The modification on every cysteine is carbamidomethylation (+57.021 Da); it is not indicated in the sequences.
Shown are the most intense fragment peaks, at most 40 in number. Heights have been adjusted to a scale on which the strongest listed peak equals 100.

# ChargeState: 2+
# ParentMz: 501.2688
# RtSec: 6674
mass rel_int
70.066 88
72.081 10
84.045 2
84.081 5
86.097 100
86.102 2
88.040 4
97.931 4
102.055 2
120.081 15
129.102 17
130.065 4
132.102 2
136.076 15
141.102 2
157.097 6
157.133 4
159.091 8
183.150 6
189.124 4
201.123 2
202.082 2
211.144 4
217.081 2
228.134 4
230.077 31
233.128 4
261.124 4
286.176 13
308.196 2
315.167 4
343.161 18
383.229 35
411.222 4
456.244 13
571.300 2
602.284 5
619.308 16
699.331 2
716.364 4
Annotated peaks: 189.124 is y2+ +IG; 286.176 is y3+ +P; 383.229 is y4+ +P; 230.077 is b2+ +DN; 343.161 is b3+ +L; 456.244 is b4+ +I; 619.308 is b5+ +Y; 716.364 is b6+ +P; 602.284 is b5-NH3+; 699.331 is b6-NH3+; 88.040 is a1+; 202.082 is a2+; 315.167 is a3+; 183.150 is internal-PI-CO; 211.144 is internal-PI; 228.134 is internal-NL; 233.128 is internal-YP-CO; 261.124 is internal-YP; 308.196 is internal-PPI; 70.066 is P immonium; 86.097 is L/I immonium; 136.076 is Y immonium
Suggested sequence: DNLIYPPIG
Confidence in the match: confident, 99%
Modified residues: none
Explained intensity: 80%
Backbone bonds with an ion: 6 of 8
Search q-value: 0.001
Protein: Thyroglobulin type-1 domain-containing protein (NEMVEDRAFT_v1g113598, A7SCV6)
Residues: 134-142
Residues the ladder does not order: D1-N2, I8-G9

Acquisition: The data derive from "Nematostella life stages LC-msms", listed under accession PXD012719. The sample derives from Nematostella vectensis. The proteins underwent trypsin digestion. MS instrument: Q Exactive | fragmentation: HCD.